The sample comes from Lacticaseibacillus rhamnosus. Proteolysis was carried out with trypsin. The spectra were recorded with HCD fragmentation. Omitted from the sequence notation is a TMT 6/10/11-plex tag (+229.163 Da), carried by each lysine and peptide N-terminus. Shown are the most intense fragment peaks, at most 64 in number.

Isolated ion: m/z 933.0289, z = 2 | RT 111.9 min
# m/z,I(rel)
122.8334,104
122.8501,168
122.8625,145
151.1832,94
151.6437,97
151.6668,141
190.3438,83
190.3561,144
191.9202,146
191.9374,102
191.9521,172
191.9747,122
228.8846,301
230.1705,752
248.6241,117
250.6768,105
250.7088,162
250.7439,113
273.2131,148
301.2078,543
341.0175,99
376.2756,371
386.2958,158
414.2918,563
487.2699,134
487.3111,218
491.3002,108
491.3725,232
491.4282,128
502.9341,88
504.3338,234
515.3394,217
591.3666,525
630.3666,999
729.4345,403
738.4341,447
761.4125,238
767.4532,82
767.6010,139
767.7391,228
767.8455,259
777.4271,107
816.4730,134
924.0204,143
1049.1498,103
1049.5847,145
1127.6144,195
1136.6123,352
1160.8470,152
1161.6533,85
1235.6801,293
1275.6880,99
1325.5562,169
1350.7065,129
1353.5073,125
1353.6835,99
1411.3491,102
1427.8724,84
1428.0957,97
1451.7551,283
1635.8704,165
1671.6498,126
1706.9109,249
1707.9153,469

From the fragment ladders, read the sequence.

Precursor m/z 933.0289 at 2+ works out to 1864.043 Da neutral mass.

y ladder from the C-terminus, baseline water + proton = 19.018:
y1 376.2756: +357.2578 = K(+229.16)
y2 504.3338: +128.0582 = Q
y3 591.3666: +87.0328 = S
y4 738.4341: +147.0675 = F
y? 1049.5847: +311.1506 = a stretch of undetermined residues
y? 1136.6123: +87.0276 = S
y? 1235.6801: +99.0678 = V
y? 1350.7065: +115.0264 = D
y? 1451.7551: +101.0486 = T
How far from the last y ion to MH+? 413.30 = a mass that would fit A + L/I, after taking off the terminal +229.16

b-ion ladder, read starting at the N-terminus, from a single proton (1.007):
b1 301.2078: +300.2005 = A with the terminal +229.16
b2 414.2918: +113.0840 = L/I
b3 515.3394: +101.0476 = T
b4 630.3666: +115.0272 = D
b5 729.4345: +99.0679 = V
b6 816.4730: +87.0385 = S
b? 1127.6144: +311.1414 = a stretch of undetermined residues

Combined: ALTDVS<311.1414>FSQK. These steps give only the mass of each gap. I and L are not distinguished.

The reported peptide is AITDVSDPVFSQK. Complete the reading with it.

311.1414 = DPV (calculated 311.148)
The peptide's calculated mass is 1864.035 Da.

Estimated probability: 0.99
Annotation:
- 230.1705: intact tag
- 273.2131: a1
- 301.2078: b1
- 376.2756: y1
- 386.2958: a2
- 414.2918: b2
- 487.3111: y2-NH3
- 504.3338: y2
- 515.3394: b3
- 591.3666: y3
- 630.3666: b4
- 729.4345: b5
- 738.4341: y4
- 816.4730: b6
- 924.0204: precursor-H2O++
- 1049.5847: y7
- 1127.6144: b9
- 1136.6123: y8
- 1235.6801: y9
- 1350.7065: y10
- 1451.7551: y11